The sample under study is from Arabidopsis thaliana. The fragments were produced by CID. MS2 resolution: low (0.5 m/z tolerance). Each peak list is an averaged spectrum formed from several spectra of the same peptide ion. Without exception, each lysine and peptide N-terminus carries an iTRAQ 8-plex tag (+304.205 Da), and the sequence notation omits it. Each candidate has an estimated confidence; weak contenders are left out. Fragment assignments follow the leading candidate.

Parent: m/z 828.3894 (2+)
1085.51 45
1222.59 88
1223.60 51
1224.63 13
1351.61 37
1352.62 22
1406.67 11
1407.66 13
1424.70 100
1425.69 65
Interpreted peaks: 1085.51 [y10]; 1222.59 [y11]; 1223.60 [y11+i]; 1406.67 [b10-H2O]; 1407.66 [b10-NH3]; 1424.70 [b10]; 1425.69 [b10+i]
Leading candidate: EHGNSPGYYDGR, 90%
Calculated mass: 1654.7643 Da; Bonds covered: 3 of 11; Stretches of unproven order: G3-D10, G11-R12